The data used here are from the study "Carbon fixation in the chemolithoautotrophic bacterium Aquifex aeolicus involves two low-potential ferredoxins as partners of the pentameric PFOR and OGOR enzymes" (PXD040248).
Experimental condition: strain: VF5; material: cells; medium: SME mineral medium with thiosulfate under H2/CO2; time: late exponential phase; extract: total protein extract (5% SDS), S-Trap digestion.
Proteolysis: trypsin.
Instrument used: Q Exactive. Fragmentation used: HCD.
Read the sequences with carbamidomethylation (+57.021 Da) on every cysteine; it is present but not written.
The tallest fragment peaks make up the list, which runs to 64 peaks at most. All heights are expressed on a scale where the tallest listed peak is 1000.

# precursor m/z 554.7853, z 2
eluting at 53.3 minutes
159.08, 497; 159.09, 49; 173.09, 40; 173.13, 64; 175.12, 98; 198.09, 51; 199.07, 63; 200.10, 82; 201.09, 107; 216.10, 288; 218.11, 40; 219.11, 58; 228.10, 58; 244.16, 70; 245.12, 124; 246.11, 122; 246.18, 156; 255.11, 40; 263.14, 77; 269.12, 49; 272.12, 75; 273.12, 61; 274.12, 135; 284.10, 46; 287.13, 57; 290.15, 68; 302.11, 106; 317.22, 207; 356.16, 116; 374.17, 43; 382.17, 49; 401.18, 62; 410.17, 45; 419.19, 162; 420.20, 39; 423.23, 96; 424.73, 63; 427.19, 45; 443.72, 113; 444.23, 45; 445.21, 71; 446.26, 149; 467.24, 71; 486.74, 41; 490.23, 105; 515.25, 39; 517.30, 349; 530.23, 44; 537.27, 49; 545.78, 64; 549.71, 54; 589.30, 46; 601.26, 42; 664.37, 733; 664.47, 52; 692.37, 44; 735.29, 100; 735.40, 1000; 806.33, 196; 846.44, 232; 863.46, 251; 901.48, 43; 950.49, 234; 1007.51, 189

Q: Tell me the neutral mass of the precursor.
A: (m/z − 1.00728) × 2 = 1107.556 Da.

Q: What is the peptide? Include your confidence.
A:
  TGSQAFAEAVK, 0.99

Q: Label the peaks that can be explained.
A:
- b2, 159.08
- int. AE-28, 173.09
- int. SQ-18, 198.09
- int. QA, 200.10
- int. AE, 201.09
- int. SQ, 216.10
- a3, 218.11
- int. AF, 219.11
- b3-18, 228.10
- b3, 246.11
- y2, 246.18
- int. GSQ-18, 255.11
- int. SQA-18, 269.12
- int. AEA, 272.12
- int. GSQ, 273.12
- int. SQA, 287.13
- y3, 317.22
- b4-18, 356.16
- b4, 374.17
- int. AFAE, 419.19
- y8-18^2, 423.23
- b5-18, 427.19
- y4, 446.26
- y9-17^2, 467.24
- y5, 517.30
- precursor-18^2, 545.78
- y6, 664.37
- y7, 735.40
- y8-17, 846.44
- y8, 863.46
- y9, 950.49
- y10, 1007.51

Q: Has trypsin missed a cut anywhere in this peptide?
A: None.

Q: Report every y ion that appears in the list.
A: y2, y3, y4, y5, y6, y7, y8, y9 and y10.